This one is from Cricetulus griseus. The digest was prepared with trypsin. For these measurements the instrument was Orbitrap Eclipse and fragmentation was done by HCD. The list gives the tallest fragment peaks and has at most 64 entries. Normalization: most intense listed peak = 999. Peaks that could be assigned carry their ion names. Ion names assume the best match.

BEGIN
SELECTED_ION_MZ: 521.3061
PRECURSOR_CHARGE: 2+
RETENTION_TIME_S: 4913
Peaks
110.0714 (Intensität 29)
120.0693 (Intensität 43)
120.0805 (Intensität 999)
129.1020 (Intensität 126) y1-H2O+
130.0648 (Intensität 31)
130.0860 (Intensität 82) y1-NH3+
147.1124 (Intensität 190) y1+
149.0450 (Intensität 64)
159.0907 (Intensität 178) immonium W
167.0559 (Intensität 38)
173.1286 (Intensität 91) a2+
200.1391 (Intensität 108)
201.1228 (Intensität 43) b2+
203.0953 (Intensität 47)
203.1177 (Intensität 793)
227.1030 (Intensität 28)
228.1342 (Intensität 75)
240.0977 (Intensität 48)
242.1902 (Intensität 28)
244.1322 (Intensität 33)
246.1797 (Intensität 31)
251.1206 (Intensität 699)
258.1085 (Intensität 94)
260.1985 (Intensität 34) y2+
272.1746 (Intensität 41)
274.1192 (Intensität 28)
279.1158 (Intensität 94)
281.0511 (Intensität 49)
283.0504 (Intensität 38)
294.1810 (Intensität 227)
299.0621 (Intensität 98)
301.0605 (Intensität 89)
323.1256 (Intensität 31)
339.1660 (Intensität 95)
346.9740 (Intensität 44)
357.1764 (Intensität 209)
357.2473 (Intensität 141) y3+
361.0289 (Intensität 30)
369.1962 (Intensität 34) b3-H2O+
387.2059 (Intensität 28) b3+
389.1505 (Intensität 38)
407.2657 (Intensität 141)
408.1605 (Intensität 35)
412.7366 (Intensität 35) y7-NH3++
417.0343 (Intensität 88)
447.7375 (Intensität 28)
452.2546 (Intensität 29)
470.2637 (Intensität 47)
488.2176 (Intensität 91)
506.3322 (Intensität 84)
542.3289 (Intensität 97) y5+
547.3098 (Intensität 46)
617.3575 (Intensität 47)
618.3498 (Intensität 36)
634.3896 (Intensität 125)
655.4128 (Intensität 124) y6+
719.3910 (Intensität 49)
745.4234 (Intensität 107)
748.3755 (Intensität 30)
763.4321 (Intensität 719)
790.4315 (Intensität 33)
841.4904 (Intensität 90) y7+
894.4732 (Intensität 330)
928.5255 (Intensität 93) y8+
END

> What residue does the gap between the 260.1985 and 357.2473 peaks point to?
Gap 97.0488: proline (P), residue mass 97.0528.

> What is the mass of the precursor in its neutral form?
Evaluating 2 × (m/z − 1.00728) gives 1040.598 Da.

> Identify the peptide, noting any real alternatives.
ISWLGQPLK (confident, 99%)
Likely co-fragmented peptide: NLEPEWATAATEVK (3+), giving b2+ 228.13, y2+ 246.18, b3+ 357.18, y5+ 547.31, y7+ 719.39, y8+ 790.43